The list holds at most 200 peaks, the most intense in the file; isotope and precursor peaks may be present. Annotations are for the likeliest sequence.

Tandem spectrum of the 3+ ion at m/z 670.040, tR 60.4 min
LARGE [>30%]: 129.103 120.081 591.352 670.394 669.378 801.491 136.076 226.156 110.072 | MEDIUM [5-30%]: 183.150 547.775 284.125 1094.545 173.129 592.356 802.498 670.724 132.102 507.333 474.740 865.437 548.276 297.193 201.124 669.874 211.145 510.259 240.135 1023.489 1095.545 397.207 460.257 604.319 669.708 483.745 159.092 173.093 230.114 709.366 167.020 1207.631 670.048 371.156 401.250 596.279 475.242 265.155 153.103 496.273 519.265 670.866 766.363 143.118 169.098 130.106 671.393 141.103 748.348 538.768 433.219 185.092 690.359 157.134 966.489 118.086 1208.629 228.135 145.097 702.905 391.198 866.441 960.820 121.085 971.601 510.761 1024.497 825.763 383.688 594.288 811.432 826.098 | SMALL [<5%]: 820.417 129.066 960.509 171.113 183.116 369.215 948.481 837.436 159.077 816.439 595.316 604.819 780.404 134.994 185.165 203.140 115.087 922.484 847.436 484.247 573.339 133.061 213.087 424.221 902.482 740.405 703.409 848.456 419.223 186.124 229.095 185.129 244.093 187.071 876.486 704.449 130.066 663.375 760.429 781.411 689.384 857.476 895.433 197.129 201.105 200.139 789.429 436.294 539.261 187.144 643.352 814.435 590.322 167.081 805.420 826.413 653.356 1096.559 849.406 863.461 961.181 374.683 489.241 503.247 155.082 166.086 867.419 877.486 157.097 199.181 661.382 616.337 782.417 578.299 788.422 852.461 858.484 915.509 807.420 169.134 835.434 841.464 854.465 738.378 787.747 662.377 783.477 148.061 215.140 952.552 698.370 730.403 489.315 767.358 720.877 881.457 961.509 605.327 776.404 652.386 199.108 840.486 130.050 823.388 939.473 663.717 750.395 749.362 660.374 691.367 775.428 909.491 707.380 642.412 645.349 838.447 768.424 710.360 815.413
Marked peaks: 132.10 = y1 +I | 591.35 = y5 | 801.49 = y7 +PL | 401.25 = y7^2 | 971.60 = y9 +GL | 397.21 = b3 +KMH | 199.11 = b3^2 | 766.36 = b8 | 383.69 = b8^2 | 865.44 = b9 +V | 433.22 = b9^2 | 966.49 = b10 +T | 483.75 = b10^2 | 519.27 = b11^2 +A | 1094.55 = b12 +G | 547.78 = b12^2 | 1207.63 = b13 +L | 604.32 = b13^2 | 857.48 = b18^2 | 374.68 = b8-18^2 | 847.44 = b9-18 | 424.22 = b9-18^2 | 948.48 = b10-18 | 474.74 = b10-18^2 | 510.26 = b11-18^2 | 538.77 = b12-18^2 | 539.26 = b12-17^2 | 595.32 = b13-18^2 | 738.38 = a8 | 230.11 = int. TAG | 297.19 = int. PKA | 436.29 = int. PLPK | 460.26 = int. PKAY | 507.33 = int. PLPKA | 670.39 = int. PLPKAY | 110.07 = imm H | 136.08 = imm Y | 475.24 = b10-18^2 iso1 | 484.25 = b10^2 iso1 | 510.76 = b11-18^2 iso1 | 548.28 = b12^2 iso1 | 592.36 = y5 iso1 | 604.82 = b13^2 iso1 | 671.39 = int. PLPKAY iso1 | 802.50 = y7 iso1 | 866.44 = b9 iso1 | 1095.55 = b12 iso1 | 1208.63 = b13 iso1
Top hit: KMHGGGPTVTAGLPLPKAYI (confident)
Theoretical neutral mass: 2007.0976 Da
Backbone bonds with an ion: 10 of 19
Protein match: C-1-tetrahydrofolate synthase, cytoplasmic (MTHFD1, P11586)
Location: 705-724
Order not shown by the fragments: K1-H3, G4-T8, P14-L15, P16-A18

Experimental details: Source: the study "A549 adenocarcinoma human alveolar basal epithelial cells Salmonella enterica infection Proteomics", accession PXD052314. Organisms in this study: Escherichia coli and Homo sapiens. Sample details: strain: A549; material: cells. Protease: none. Spectra were recorded on Orbitrap Exploris 480 using HCD fragmentation.